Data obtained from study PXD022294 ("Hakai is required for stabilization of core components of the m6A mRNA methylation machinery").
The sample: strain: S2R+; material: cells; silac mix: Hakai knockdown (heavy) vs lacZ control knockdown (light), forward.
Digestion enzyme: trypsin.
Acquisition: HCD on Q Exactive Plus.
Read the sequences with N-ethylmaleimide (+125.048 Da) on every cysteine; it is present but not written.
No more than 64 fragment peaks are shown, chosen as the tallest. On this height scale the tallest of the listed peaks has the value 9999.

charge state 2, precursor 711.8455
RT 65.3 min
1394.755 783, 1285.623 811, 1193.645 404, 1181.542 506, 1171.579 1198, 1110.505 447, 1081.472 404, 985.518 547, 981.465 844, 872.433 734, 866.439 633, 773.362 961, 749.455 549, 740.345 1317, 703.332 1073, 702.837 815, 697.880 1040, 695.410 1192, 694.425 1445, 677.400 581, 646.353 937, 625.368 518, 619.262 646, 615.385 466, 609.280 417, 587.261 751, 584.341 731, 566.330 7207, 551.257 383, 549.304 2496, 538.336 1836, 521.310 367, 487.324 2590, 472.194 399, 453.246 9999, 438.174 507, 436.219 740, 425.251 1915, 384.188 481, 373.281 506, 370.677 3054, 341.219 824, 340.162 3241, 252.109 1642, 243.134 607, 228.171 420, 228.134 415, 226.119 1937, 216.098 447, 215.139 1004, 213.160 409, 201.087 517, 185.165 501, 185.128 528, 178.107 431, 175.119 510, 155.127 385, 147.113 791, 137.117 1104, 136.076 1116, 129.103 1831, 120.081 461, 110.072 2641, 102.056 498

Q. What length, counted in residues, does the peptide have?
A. Peptide length = 12 residues.

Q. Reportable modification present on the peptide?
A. No, there is none to report.

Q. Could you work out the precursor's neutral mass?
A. It comes to 1421.676 Da, via (m/z − 1.00728) × 2.

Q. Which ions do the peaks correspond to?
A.
imm E: 102.056
imm H: 110.072
y1: 175.119
b2: 252.109
b4: 438.174
y3-H2O: 472.194
b5: 551.257
y4: 587.261
p-H2O++: 702.837
p-NH3++: 703.332
y6: 773.362
y7: 872.433
y8: 985.518
y10: 1171.579
y11: 1285.623

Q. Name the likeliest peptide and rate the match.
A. HNGEIVSVPCSR 99%

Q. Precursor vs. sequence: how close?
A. Using the theoretical m/z of 711.8434, one obtains an error of +3.0 ppm.

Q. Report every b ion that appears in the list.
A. b2, b4 and b5.

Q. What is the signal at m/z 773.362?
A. m/z 773.362 is y6: the last 6 residues (SVPCSR), charge 1+.

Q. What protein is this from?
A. Rab proteins geranylgeranyltransferase component A (Rep, Q9V8W3), residues 142 to 153.